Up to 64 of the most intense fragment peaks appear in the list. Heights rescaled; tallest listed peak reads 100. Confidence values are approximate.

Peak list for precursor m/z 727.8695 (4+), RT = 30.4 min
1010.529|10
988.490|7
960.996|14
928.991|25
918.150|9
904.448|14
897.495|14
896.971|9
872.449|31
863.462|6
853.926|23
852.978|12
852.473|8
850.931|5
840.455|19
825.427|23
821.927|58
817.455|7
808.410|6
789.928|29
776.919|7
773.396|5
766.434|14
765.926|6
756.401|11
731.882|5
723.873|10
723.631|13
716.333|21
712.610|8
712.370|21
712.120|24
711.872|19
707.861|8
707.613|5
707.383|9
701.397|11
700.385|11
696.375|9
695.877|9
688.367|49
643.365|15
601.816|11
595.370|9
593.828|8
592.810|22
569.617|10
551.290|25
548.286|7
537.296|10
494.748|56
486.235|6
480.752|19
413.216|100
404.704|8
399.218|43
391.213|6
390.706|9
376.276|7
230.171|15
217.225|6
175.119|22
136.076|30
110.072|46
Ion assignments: {"413.216": "b5++", "821.927": "y13-CH4SO++", "494.748": "b6++", "688.367": "b4", "110.072": "H immonium", "872.449": "y14-CH4SO++", "136.076": "Y immonium", "551.290": "b7++", "928.991": "y15-CH4SO++", "712.120": "p-CH4SO++++ M+1", "825.427": "b5", "853.926": "y13++", "175.119": "y1", "592.810": "b8-H2O++", "712.370": "p-CH4SO++++ M+2", "716.333": "y7", "711.872": "p-CH4SO++++", "230.171": "tag ion", "904.448": "y14++", "960.996": "y15++", "601.816": "b8++", "537.296": "y8++", "569.617": "y13+++", "404.704": "b5-NH3++", "988.490": "b6", "486.235": "b6-NH3++", "731.882": "y11++"}
Assignment: [TMT6plex]-IC[Carbamidomethyl]ANHYITPM[Oxidation]M[Oxidation]ELK[TMT6plex]PNAGSDR
Confidence in the match: very likely
Alternative assignments: none close
Modified residues: a TMT 6/10/11-plex tag on the N-terminus, carbamidomethylation on C2, oxidation on M10, oxidation on M11 and a TMT 6/10/11-plex tag on K14
Precursor error: +1.4 ppm
Matched intensity: 63%
Backbone bonds with an ion: 9 of 20
Observed mass: 2907.449 Da

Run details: Sample origin: Rattus norvegicus. Sample conditions: material: adenohypophysis; multiplexed conditions: negative control and GnRH (gonadorelin) treated. Digestion of the proteins employed trypsin. The measurements used Q Exactive HF as the mass spectrometer and HCD for fragmentation.